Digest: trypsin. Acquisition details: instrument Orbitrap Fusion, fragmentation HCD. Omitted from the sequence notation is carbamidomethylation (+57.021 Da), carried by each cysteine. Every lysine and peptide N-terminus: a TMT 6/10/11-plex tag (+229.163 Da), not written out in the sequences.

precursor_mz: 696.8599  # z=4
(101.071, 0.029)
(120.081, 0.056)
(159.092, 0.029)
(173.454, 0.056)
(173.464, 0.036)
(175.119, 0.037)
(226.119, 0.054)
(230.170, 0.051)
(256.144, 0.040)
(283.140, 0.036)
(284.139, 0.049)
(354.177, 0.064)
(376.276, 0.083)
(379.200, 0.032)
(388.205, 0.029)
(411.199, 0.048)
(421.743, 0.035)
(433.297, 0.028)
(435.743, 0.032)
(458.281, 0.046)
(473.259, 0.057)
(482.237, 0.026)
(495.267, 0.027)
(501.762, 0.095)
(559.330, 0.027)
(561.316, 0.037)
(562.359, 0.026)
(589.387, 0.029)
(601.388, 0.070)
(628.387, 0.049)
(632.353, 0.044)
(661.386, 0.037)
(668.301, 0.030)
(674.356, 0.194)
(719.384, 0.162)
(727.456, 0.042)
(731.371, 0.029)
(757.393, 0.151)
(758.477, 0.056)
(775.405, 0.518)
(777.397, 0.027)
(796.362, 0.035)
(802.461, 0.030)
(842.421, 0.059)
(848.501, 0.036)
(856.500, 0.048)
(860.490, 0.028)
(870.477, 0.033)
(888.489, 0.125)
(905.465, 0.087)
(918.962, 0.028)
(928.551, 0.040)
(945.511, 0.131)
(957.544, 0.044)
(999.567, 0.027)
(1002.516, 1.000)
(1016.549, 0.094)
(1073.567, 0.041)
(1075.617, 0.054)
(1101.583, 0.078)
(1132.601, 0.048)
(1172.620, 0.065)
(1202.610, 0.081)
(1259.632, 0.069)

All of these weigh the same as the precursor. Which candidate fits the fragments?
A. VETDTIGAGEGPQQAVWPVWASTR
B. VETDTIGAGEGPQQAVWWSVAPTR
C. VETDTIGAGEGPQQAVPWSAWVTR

Option: C; peptide: VETDTIGAGEGPQQAVPWSAWVTR. Ion types: b and y; matched: 16 for A, 15 for B and 19 for C.

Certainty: 99%
Fragment assignments:
ion	m/z
Imm-Q	101.071
Imm-W	159.092
y1	175.119
PQ internal	226.119
whole tag	230.170
PW-28 internal	256.144
GPQ internal	283.140
PW internal	284.139
PQQ internal	354.177
GPQQ internal	411.199
b2	458.281
y8^2	501.762
b3	559.330
y4	561.316
y5	632.353
b4	674.356
y6	719.384
b5-18	757.393
b5	775.405
a6	860.490
b6-18	870.477
b6	888.489
y7	905.465
b7	945.511
y8	1002.516
b8	1016.549
b9	1073.567
y9	1101.583
y10	1172.620
b10	1202.610
b11	1259.632
Likely interfering peptide: LDGLVETPTGYIESLPR/3 at m/z 697.05, with b4 628.387, b5 727.456, b6 856.500, b7 957.544, y10 1132.601